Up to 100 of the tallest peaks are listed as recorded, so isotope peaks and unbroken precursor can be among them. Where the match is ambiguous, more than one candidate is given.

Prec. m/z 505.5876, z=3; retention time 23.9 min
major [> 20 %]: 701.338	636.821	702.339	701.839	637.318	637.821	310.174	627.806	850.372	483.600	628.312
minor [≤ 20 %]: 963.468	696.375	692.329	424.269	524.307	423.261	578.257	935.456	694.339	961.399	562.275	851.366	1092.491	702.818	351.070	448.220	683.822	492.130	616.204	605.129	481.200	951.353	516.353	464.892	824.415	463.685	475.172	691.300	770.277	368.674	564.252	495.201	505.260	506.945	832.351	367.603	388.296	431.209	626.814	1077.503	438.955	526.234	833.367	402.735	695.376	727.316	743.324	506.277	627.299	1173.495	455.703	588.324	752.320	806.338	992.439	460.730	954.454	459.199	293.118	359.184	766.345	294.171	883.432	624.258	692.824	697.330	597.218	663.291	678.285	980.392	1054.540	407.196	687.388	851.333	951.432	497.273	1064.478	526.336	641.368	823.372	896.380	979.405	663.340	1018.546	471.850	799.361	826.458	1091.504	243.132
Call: IEYREENGTIYK, very high
PTMs: none | Theoretical neutral mass: 1513.7413 Da | Error: -0.2 ppm | Order not fixed by the main ion series: Y3-E5, N7-G8, Y11-K12
Interpreted peaks: 701.338: y11++, 636.821: y10++, 702.339: y11++ 13C2, 701.839: y11++ 13C, 637.318: y10++ 13C, 637.821: y10++ 13C2, 310.174: y2, 627.806: y10-H2O++, 628.312: y10-H2O++ 13C, 692.329: y11-H2O++, 524.307: y4, 423.261: y3, 578.257: internal-EYRE, 935.456: y8-H2O, 1092.491: b9, 824.415: y7, 695.376: y6, 459.199: b7-NH3++, 243.132: b2

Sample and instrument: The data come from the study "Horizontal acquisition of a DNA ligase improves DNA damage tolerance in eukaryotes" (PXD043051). The sample derives from Adineta vaga. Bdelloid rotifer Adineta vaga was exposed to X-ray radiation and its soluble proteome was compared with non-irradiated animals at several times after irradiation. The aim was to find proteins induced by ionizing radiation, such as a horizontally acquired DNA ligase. Sample conditions: material: whole animal soluble protein extract. The digestion used trypsin. The mass spectrometer used for acquisition was timsTOF Pro.